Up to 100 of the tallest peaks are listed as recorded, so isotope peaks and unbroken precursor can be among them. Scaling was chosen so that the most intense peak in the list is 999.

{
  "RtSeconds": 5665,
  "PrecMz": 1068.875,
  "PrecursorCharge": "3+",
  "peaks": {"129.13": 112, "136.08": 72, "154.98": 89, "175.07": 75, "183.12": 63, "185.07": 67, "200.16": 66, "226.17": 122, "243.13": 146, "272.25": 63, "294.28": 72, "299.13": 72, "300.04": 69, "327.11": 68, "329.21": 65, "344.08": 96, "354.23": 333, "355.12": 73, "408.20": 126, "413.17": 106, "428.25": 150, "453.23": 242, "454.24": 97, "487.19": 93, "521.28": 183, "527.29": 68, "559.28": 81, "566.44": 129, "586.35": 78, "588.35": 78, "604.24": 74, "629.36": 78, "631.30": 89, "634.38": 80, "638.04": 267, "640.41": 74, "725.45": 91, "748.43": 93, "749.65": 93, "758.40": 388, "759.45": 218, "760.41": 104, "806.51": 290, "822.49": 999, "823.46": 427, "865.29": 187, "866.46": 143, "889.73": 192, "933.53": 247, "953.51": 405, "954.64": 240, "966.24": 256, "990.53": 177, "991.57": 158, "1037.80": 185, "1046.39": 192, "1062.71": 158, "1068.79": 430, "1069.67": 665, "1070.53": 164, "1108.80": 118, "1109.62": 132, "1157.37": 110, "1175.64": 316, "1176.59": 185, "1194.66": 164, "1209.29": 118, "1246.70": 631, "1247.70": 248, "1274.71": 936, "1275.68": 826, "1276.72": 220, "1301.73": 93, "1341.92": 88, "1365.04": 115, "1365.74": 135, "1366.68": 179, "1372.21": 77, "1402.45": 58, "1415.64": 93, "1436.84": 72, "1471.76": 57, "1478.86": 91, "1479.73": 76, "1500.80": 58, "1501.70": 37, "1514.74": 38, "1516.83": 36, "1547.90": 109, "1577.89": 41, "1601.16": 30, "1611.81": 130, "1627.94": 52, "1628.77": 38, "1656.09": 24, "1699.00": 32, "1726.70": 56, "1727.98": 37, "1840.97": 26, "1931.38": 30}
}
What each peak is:
129.13 a1 or y1-H2O
136.08 imm(Y)
294.28 y2
408.20 y3
521.28 y4
588.35 b9^2
634.38 b4
638.04 b10^2
725.45 y6
748.43 b5
822.49 y7
823.46 y7 iso1
953.51 y8
954.64 y8 iso1
966.24 y18^2
990.53 b7
1175.64 b9
1176.59 b9 iso1
1194.66 y10
1246.70 a10
1274.71 b10
1275.68 b10 iso1
1365.74 y12
1471.76 a13
1478.86 y13
1479.73 y13 iso1
1577.89 y14
1627.94 b14
1628.77 b14 iso1
Interpretation: RYWQNLEANVPGAQVLGNQIMPGFLNM[+15.9949]K - secure, 99%
Calculated monoisotopic mass: 3203.6008 Da
Cleavages seen: 15 of 27
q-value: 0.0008
Protein: Zinc finger CCCH domain-containing protein 7A (ZC3H7A, Q8IWR0)
Location: 680-707
Precursor neutral mass: 3203.603 Da
Residues the ladder does not order: R1-Q4, L6-E7, A8-N9, P11-Q14, G17-N18, Q19-I20, G23-F24, M27-K28

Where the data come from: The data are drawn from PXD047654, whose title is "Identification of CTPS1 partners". Source organism: Homo sapiens. Sample details: strain: HEK293T; material: cells; extract: GFP-Trap immunoprecipitate, on-bead tryptic digest. enzyme=trypsin. Instrument: Orbitrap Fusion (fragmentation by HCD). Expect fragment mass errors of up to 0.5 m/z.